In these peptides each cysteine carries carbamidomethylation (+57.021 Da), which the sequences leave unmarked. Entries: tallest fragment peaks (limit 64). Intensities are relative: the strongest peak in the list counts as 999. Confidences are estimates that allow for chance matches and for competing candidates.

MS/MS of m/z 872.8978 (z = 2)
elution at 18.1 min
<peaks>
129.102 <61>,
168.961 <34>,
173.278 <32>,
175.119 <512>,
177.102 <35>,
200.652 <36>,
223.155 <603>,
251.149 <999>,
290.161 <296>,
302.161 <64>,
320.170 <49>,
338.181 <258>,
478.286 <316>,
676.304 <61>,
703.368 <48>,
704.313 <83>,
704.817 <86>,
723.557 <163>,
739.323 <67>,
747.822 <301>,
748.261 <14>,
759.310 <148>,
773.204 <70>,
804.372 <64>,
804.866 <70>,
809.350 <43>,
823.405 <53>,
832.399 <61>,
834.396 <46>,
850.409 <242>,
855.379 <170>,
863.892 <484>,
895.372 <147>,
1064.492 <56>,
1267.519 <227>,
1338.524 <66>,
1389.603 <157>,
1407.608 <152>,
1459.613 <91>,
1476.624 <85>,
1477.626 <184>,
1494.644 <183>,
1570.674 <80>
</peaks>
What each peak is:
m/z 175.119: y1+
m/z 478.286: y3+
m/z 850.409: y6+
m/z 1407.608: y11+
m/z 704.313: y11++
m/z 1494.644: y12+
m/z 747.822: y12++
m/z 804.372: y13++
m/z 251.149: b2+
m/z 338.181: b3+
m/z 895.372: b8+
m/z 1267.519: b11+
m/z 1570.674: b13+
m/z 703.368: y5-H2O+
m/z 832.399: y6-H2O+
m/z 1389.603: y11-H2O+
m/z 1476.624: y12-H2O+
m/z 1477.626: y12-NH3+
m/z 320.170: b3-H2O+
m/z 223.155: a2+
m/z 863.892: parent-H2O++
m/z 704.817: y11++ isotope
Best hit: HLSPESEDEQDFRR
Posterior probability: 0.90
Runners-up: -
Explained intensity: 76%
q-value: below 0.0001
Protein's organism: Phaeodactylum tricornutum
Precursor neutral mass: 1743.781 Da

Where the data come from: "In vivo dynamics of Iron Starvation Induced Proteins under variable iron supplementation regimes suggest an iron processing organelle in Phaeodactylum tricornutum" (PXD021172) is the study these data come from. Species: Phaeodactylum tricornutum. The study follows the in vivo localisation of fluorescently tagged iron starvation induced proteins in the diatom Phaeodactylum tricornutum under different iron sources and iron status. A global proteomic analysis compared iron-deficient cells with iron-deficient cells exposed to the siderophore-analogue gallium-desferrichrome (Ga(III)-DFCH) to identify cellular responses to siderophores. Recorded for this sample: material: cells. The digesting enzyme was trypsin. These spectra were measured on Q Exactive Plus.